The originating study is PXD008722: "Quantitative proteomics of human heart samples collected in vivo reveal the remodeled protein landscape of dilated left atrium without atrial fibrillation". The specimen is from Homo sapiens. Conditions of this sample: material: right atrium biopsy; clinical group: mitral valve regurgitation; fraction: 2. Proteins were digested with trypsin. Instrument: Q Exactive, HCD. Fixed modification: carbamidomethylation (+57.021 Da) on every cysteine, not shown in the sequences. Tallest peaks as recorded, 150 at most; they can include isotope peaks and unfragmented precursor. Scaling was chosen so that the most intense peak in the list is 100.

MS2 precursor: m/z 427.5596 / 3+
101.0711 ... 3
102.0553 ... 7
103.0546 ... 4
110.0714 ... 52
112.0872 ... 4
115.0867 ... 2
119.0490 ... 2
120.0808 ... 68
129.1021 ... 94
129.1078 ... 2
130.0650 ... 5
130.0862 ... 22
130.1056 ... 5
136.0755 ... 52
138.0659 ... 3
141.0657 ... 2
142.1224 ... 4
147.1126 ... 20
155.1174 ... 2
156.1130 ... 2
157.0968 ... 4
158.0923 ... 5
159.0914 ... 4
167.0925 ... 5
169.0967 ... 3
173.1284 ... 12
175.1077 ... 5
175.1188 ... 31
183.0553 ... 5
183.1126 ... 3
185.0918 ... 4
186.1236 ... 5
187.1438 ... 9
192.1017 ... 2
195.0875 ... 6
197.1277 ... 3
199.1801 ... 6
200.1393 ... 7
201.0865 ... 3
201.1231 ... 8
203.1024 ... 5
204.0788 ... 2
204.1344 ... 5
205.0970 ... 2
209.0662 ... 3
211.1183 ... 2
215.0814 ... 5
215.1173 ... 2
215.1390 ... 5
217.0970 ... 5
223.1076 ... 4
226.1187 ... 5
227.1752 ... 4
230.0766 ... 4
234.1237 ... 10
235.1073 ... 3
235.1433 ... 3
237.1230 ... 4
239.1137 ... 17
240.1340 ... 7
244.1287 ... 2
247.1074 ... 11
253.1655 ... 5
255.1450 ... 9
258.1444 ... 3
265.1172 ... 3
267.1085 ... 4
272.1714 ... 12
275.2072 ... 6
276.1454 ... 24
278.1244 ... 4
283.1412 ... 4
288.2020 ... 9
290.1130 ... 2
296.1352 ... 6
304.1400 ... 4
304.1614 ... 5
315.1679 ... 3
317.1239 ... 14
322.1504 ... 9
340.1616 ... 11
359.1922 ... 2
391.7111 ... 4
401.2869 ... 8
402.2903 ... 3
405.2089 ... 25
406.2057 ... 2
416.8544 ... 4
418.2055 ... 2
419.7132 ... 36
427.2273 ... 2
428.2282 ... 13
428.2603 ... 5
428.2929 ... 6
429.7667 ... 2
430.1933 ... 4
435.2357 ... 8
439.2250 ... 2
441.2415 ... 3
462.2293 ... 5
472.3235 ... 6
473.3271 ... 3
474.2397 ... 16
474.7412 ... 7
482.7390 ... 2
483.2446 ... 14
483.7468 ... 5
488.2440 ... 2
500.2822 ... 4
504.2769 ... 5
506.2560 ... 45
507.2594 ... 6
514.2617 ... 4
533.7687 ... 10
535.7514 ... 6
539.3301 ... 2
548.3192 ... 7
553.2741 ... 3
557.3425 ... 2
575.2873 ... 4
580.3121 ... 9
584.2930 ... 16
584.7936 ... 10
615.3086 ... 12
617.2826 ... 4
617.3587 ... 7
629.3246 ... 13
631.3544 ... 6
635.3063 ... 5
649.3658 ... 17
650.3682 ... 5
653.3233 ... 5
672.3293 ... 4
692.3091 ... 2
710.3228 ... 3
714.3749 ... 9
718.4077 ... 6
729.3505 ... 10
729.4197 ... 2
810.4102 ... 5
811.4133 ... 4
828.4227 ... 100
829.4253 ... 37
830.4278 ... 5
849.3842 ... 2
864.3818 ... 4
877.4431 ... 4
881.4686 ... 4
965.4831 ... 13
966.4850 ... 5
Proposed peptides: none found
Precursor neutral mass: 1279.657 Da